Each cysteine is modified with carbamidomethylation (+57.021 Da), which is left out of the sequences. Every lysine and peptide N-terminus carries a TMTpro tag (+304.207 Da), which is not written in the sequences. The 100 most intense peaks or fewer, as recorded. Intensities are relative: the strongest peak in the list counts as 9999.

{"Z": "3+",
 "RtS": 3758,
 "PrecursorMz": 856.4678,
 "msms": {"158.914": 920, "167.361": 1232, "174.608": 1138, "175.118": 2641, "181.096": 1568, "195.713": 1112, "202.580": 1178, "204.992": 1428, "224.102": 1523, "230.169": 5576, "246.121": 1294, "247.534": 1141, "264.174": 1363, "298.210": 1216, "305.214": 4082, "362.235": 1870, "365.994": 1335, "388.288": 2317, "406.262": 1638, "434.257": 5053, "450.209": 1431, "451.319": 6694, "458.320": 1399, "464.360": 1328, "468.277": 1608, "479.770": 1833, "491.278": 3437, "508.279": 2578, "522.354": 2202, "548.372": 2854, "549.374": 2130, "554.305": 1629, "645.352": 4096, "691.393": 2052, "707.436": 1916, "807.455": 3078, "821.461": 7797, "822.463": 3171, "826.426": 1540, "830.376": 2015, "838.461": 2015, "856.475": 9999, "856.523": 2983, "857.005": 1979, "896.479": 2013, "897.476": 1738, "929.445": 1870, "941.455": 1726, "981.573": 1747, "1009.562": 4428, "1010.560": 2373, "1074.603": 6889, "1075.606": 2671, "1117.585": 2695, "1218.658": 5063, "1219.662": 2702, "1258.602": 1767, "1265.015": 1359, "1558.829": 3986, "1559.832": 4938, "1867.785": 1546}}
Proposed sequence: GEPGPPGLPGSVGSPGVPGIGPPGAR, 0.90
PTMs: only the fixed ones
Chemical formula: C108[13C]7H184N30[15N]2O34
Calculated monoisotopic mass: 2566.3828 Da
Mass error: -0.5 ppm
Intensity explained: 42%
Bond coverage: 10 of 25
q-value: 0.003
Protein's organism: Homo sapiens
Precursor neutral mass: 2566.382 Da
Order not shown by the fragments: P3-G4, P5-G7, P9-V12, G13-S14, P15-V17, P18-I20, G21-A25
Peaks accounted for: {"175.12": "y1", "305.21": "intact tag", "362.24": "b1", "491.28": "b2", "554.31": "y6", "645.35": "b4", "821.46": "y9", "822.46": "y9 13C", "896.48": "b7", "897.48": "b7 13C", "981.57": "a8", "1009.56": "b8", "1010.56": "b8 13C", "1074.60": "y12", "1075.61": "y12 13C", "1218.66": "y14", "1219.66": "y14 13C", "1558.83": "y18", "1559.83": "y18 13C"}

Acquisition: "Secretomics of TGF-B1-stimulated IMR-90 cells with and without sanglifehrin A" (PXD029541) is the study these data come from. Organism of origin: Homo sapiens. Conditions of this sample: strain: IMR-90; material: lung fibroblast culture supernatant (secretome); method: TMT multiplexed, Orbitrap Fusion Lumos; extract: tryptic peptides. Protein cleavage by trypsin.